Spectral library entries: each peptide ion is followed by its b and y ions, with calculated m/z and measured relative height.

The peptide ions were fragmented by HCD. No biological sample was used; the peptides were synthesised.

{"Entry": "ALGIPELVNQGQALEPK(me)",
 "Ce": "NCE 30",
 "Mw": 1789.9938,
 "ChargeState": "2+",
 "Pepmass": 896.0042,
 "mzs": [161.1284,185.1284,242.1499,258.1812,355.2340,387.2238,499.7669,500.3079,571.3450,581.3293,605.8431,694.4134,699.4036,718.8908,756.4250,775.4329,793.4818,884.4836,998.5266,1097.5950,1210.6790,1339.7216,1436.7744],
 "intensities": [2.0,19.0,68.0,34.0,10.0,7.0,1.0,4.0,7.0,3.0,2.0,2.0,3.0,74.0,22.0,3.0,1.0,11.0,42.0,25.0,15.0,5.0,100.0],
 "annotation": ["y1","b2","b3","y2","b4","y3","y9++","y4","y5","b6","y11++","b7","y6","y13++","y7","y14++","b8","y8","y9","y10","y11","y12","y13"]}

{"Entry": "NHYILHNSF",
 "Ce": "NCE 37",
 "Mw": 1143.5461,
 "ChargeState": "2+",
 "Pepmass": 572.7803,
 "mzs": [166.0863,252.1091,253.1183,389.7034,415.1725,446.7249,504.2201,528.2565,641.3406],
 "intensities": [35.0,100.0,25.0,17.0,34.0,6.0,15.0,27.0,27.0],
 "annotation": ["y1","b2","y2","b6++","b3","b7++","y4","b4","b5"]}

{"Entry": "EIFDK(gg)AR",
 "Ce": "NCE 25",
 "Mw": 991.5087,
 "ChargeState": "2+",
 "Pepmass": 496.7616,
 "mzs": [175.1190,243.1339,246.1561,302.1641,375.6983,390.2024,432.2403,505.2293,603.3209,750.3893,863.4734],
 "intensities": [8.0,22.0,16.0,2.0,56.0,2.0,4.0,4.0,45.0,100.0,1.0],
 "annotation": ["y1","b2","y2","y4++","y5++","b3","y6++","b4","y4","y5","y6"]}

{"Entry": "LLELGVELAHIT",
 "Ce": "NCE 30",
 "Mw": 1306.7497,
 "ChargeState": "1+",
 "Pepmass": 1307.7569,
 "mzs": [227.1754,356.2180,370.2085,441.2456,469.3021,526.3235,554.3297,625.3920,683.3723,754.4345,782.4407,839.4622,867.5186,938.5557,952.5462,1075.6146,1081.5887,1188.6987],
 "intensities": [7.0,17.0,46.0,17.0,7.0,11.0,19.0,20.0,20.0,36.0,7.0,16.0,22.0,33.0,10.0,100.0,5.0,69.0],
 "annotation": ["b2","b3","y3","y4","b4","b5","y5","b6","y6","b7","y7","y8","b8","b9","y9","b10","y10","b11"]}

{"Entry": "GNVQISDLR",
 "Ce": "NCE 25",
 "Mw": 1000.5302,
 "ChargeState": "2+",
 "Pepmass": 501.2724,
 "mzs": [172.0717,175.1190,245.6346,271.1401,288.2030,366.2060,399.1987,403.2299,415.7402,472.7616,490.2620,512.2827,603.3461,731.4046,830.4730],
 "intensities": [67.0,6.0,2.0,46.0,40.0,7.0,13.0,7.0,31.0,4.0,72.0,11.0,100.0,90.0,20.0],
 "annotation": ["b2","y1","y4++","b3","y2","y6++","b4","y3","y7++","y8++","y4","b5","y5","y6","y7"]}

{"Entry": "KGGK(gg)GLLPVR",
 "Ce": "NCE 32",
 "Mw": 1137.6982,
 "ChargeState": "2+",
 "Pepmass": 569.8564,
 "mzs": [175.1190,186.1237,243.1452,274.1874,371.2401,433.2664,448.7874,477.2982,484.3242,485.2831,505.8089,542.3045,597.4083,654.4297,768.4727,865.5254,896.5676,953.5891,964.5938,1010.6105],
 "intensities": [26.0,7.0,3.0,2.0,54.0,3.0,5.0,4.0,20.0,7.0,6.0,2.0,9.0,54.0,24.0,1.0,12.0,28.0,11.0,100.0],
 "annotation": ["y1","b2","b3","y2","y3","b8++","y7++","y8++","y4","b4","y9++","b5","y5","y6","b7","b8","y7","y8","b9","y9"]}

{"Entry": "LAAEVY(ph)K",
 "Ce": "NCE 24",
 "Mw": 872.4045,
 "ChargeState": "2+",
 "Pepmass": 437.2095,
 "mzs": [147.1128,185.1284,256.1656,345.1489,380.6675,385.2082,390.1425,489.2109,618.2535,689.2906,760.3277],
 "intensities": [1.0,42.0,5.0,6.0,3.0,2.0,9.0,17.0,12.0,100.0,43.0],
 "annotation": ["y1","b2","b3","y5++","y6++","b4","y2","y3","y4","y5","y6"]}

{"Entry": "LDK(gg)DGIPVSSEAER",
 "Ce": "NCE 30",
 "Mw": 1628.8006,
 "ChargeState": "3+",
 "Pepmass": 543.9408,
 "mzs": [175.1190,229.1183,304.1616,339.6563,375.1987,427.2243,437.7169,471.2562,504.2412,586.2831,591.2733,643.3046,678.3053,701.3521,756.3887,777.3737,874.4265],
 "intensities": [7.0,4.0,2.0,1.0,8.0,6.0,52.0,4.0,7.0,5.0,20.0,12.0,100.0,3.0,41.0,25.0,35.0],
 "annotation": ["y1","b2","y2","y6++","y3","b7++","y8++","b3","y4","b4","y5","b5","y6","y12++","b6","y7","y8"]}

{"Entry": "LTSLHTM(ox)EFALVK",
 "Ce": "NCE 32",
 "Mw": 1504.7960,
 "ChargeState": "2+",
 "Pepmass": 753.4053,
 "mzs": [147.1128,215.1390,246.1812,302.1711,359.2653,430.3024,465.2235,538.7577,546.2813,552.3140,574.2762,577.3708,602.8234,646.3394,653.3617,696.8632,706.4134,800.3971,853.4488,929.4397,954.4965,1076.5081,1091.5554,1147.5452,1260.6293,1291.6715,1359.6978],
 "intensities": [100.0,28.0,77.0,10.0,20.0,11.0,6.0,9.0,36.0,22.0,10.0,16.0,14.0,27.0,13.0,18.0,11.0,7.0,7.0,14.0,30.0,13.0,23.0,58.0,21.0,5.0,6.0],
 "annotation": ["y1","b2","y2","b3","y3","y4","b8++","b9++","y9++","b5","b10++","y5","y10++","y11++","b6","y12++","y6","b7","y7","b8","y8","b9","y9","b10","b11","y11","b12"]}